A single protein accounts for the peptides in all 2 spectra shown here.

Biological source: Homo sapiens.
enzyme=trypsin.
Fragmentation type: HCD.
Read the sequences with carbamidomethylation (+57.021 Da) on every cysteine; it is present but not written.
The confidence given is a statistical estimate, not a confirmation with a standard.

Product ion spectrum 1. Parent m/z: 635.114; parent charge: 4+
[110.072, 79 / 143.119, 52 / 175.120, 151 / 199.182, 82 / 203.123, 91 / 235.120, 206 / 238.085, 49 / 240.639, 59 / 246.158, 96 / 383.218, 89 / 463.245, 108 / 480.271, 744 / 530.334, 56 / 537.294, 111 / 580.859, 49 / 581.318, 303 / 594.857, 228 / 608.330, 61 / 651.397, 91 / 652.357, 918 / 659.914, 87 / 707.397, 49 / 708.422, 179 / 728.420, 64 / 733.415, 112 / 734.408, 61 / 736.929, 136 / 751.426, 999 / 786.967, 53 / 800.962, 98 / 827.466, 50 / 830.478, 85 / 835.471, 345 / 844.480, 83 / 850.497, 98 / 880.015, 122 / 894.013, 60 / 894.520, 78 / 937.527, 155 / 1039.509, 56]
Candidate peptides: {"GGIRVGHRIIEINGQSVVATPHAR": "99%"}
Peak identities:
110.072: imm(H)
175.120: y1
235.120: internal-PH
240.639: y4(2+)
246.158: y2
383.218: y3
463.245: y4-NH3
480.271: y4
530.334: b10(2+)
581.318: y5
594.857: b11(2+)
651.397: b12(2+)
652.357: y6
708.422: b13(2+)
728.420: b14-NH3(2+)
733.415: y7-H2O
736.929: b14(2+)
751.426: y7
800.962: b15(2+)
835.471: b16-H2O(2+)
844.480: b16(2+)
850.497: y8
894.013: b17(2+)
894.520: b17(2+)+i
937.527: y9

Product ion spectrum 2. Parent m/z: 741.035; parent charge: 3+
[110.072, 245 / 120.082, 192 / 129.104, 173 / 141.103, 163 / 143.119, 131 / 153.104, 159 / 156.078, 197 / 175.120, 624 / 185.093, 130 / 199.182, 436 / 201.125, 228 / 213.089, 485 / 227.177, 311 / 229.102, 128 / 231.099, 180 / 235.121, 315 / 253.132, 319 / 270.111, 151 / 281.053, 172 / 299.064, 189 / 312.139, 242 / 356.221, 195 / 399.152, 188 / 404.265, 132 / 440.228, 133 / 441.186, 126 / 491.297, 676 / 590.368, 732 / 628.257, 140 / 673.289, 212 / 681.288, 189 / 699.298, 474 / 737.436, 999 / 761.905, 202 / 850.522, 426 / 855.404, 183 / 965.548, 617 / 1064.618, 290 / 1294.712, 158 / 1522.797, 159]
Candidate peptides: {"APDGETQPMTEVDLFVSTKR": "99%"}
Peak identities:
120.082: imm(F)
141.103: a2
175.120: y1
185.093: internal-PD-CO
213.089: internal-PD
229.102: internal-PM
231.099: internal-ET
270.111: internal-PDG
399.152: internal-PDGE
404.265: y3
491.297: y4
590.368: y5
673.289: internal-PMTEVD
681.288: b7-H2O
699.298: b7
737.436: y6
761.905: y13(2+)
850.522: y7
965.548: y8
1064.618: y9
1294.712: y11
1522.797: y13

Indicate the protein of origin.
Amyloid-beta A4 precursor protein-binding family A member 3 (APBA3, O96018).

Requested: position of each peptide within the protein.
APDGETQPMTEVDLFVSTKR (255-274), GGIRVGHRIIEINGQSVVATPHAR (518-541).

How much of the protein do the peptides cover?
They cover 8% of the protein, 44 of its 575 residues.